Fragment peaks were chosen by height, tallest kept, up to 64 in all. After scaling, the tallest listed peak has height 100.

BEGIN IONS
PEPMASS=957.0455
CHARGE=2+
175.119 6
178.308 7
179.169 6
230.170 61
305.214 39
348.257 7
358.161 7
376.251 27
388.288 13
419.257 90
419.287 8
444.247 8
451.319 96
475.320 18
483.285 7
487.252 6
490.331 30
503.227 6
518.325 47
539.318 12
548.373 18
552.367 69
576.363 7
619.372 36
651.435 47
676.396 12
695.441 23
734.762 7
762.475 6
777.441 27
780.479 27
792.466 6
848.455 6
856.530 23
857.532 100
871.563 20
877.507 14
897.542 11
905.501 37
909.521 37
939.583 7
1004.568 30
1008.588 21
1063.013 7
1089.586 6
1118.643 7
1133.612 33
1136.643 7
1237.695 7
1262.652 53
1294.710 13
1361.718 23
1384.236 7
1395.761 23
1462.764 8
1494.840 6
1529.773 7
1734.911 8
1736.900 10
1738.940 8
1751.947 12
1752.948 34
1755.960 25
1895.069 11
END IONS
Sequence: (+304.21)-NVTGTQVEEVTK(+304.21) (99%)
Formula: C70[13C]14H143N17[15N]4O28
Error: +0.1 ppm
Backbone bonds with an ion: 11 of 11
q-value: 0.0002
Residues whose order the peaks leave open: none
Peak identities: y(1) +K(+304.21) (451.32); y(2) +T (552.37); y(3) +V (651.44); y(4) +E (780.48); y(5) +E (909.52); y(6) +V (1008.59); y(7) +Q (1136.64); y(8) +T (1237.70); y(9) +G (1294.71); y(10) +T (1395.76); y(11) +V (1494.84); b(1) +(+304.21)-N (419.26); b(2) +V (518.33); b(3) +T (619.37); b(4) +G (676.40); b(5) +T (777.44); b(6) +Q (905.50); b(7) +V (1004.57); b(8) +E (1133.61); b(9) +E (1262.65); b(10) +V (1361.72); b(11) +T (1462.76); y(7)-H2O (1118.64); a(2) (490.33); a(6) (877.51); int(VEE) (358.16); intact tag (305.21)

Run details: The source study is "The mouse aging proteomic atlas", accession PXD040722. The sample was taken from Mus musculus. Sample details: strain: C57BL/6J; genotype: wild type; mixed in run: ages 6, 15, 24 and 30 months. The digest was prepared with trypsin. Data acquired on Orbitrap Fusion Lumos.